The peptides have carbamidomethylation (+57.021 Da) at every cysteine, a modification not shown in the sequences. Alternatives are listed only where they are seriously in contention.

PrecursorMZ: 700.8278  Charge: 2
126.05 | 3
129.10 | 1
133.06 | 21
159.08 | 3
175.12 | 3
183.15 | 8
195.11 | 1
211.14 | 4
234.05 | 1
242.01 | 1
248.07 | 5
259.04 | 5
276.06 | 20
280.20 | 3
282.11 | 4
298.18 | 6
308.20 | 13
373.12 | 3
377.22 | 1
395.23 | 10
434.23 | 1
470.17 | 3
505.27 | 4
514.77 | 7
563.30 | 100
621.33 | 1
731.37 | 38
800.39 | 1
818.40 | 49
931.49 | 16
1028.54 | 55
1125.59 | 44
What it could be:
- DCPPISPEATASR [99%]
Error: +0.6 ppm
Bonds covered: 7 of 12
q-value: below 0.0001
Precursor neutral mass: 1399.641 Da
Fragment matches:
159.08: internal-AS
175.12: y1
183.15: internal-PI-CO
195.11: internal-PP
211.14: internal-PI
248.07: a2
276.06: b2
298.18: internal-PIS
308.20: internal-PPI
373.12: b3
395.23: internal-PPIS
470.17: b4
505.27: y5
514.77: y10++
563.30: y11++
621.33: internal-PPISPE
731.37: y7
800.39: y8-H2O
818.40: y8
931.49: y9
1028.54: y10
1125.59: y11

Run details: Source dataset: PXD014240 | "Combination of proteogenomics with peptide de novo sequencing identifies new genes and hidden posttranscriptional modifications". Taxon: Sordaria macrospora. Experimental condition: strain: R19027 (wild type); genotype: wild type; genome: PRJNA391581; material: mycelium; time: 7 days; medium: BMM liquid medium; method: trypsin digestion, pH 8. The protein sample was treated with trypsin for digestion.